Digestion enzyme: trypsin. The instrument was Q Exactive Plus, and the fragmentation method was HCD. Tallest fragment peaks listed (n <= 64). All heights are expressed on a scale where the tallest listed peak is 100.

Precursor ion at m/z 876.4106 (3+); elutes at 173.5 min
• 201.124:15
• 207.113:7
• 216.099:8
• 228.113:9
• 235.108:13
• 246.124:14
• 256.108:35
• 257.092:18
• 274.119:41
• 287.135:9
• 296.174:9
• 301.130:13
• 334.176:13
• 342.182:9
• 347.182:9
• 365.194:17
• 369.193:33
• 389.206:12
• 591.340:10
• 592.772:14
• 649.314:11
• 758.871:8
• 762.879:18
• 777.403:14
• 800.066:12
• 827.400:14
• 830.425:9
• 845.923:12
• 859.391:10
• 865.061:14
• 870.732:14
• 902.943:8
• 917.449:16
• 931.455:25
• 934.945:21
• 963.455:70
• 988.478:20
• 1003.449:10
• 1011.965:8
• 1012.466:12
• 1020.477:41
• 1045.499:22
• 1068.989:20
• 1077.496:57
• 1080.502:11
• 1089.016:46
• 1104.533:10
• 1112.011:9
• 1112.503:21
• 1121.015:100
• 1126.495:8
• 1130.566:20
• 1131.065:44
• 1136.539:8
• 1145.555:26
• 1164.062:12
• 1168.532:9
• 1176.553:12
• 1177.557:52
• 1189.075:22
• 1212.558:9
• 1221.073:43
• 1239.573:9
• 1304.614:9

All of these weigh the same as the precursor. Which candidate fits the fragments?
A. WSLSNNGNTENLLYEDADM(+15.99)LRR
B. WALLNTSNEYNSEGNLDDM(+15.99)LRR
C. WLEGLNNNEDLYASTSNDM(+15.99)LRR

Candidate A. The b and y ions that match come to 16 for A, 3 for B and 4 for C.

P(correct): 99%
Fragment assignments:
201.12 → int(SL)
216.10 → int(NT)
246.12 → a2
256.11 → b2-H2O
274.12 → b2
296.17 → y4^2
369.19 → b3-H2O
389.21 → y6^2
591.34 → y4
592.77 → y9^2
649.31 → y10^2
762.88 → y12^2
777.40 → y6
827.40 → y13^2
870.73 → parent-NH3^3
902.94 → y15-CH4SO^2
931.46 → y16-CH4SO^2
934.95 → y15^2
963.46 → y16^2
988.48 → y17-CH4SO^2
1011.97 → y17-NH3^2
1012.47 → y17-NH3^2 isotope
1020.48 → y17^2
1045.50 → y18-CH4SO^2
1068.99 → y18-NH3^2
1077.50 → y18^2
1089.02 → y19-CH4SO^2
1112.01 → y19-H2O^2
1112.50 → y19-NH3^2
1121.02 → y19^2
1145.56 → y20-CH4SO^2
1177.56 → y20^2
1189.08 → y21-CH4SO^2
1212.56 → y21-NH3^2
1221.07 → y21^2